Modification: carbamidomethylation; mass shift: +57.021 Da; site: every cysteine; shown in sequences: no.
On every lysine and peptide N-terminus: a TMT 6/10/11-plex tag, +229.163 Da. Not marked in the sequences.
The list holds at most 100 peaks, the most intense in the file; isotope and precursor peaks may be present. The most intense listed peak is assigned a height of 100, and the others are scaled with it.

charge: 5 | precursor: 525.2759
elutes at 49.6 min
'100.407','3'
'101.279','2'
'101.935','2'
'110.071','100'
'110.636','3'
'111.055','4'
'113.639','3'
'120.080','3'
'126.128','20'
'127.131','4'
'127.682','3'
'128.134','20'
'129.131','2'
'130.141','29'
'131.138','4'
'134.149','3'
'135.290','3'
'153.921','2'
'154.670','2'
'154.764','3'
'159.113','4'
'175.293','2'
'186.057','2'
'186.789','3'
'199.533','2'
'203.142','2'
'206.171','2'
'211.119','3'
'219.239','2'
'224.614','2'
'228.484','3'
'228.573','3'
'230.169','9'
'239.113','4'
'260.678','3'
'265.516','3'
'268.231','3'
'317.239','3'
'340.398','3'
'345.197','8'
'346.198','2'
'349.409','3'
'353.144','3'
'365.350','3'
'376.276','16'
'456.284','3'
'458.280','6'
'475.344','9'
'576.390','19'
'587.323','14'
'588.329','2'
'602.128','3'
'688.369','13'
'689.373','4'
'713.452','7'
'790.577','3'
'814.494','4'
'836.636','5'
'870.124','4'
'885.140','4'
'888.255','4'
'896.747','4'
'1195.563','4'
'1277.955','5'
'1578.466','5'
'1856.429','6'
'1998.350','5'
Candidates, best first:
1) DIETHGGTSHASVEGTTHTVK - 0.90
PTMs: only the fixed ones
Formula: C105[13C]8H182N30[15N]2O39
Matched intensity: 68%
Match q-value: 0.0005
Protein match: Plastin-3 (MGAL_10B016256, A0A8B6C763)
Location: 99-119
Organism: Mytilus galloprovincialis
Precursor neutral mass: 2621.343 Da
Stretches of unproven order: H5-T16
Peak assignments:
110.07,imm. H
130.14,reporter
126.13,reporter
128.13,reporter
576.39,y3
376.28,y1
587.32,b3
688.37,b4
475.34,y2
230.17,cleaved tag
345.20,b1
713.45,y4
458.28,b2
689.37,b4 13C
131.14,reporter
127.13,reporter
814.49,y5
239.11,int(TH)
211.12,int(TH-CO)
588.33,b3 13C
346.20,b1 13C
129.13,reporter

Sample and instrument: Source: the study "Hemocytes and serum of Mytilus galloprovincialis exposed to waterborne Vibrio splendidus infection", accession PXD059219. The material is from Mytilus galloprovincialis. Hemolymph pools centrifuged into hemocytes and serum; urea/thiourea/CHAPS lysis, acetone precipitation, TCEP/IAA, trypsin digestion; TMT-10plex labelling (5 control, 5 infected), high-pH reversed-phase fractionation into 8 fractions; nanoLC-MS/MS on LTQ-Orbitrap Elite. Sample conditions: run type: fraction series; material: hemocytes; tmt mix: 5 control and 5 Vibrio splendidus infected pools; fraction: high pH fraction 6. The protease here was trypsin. Recorded on LTQ Orbitrap Elite.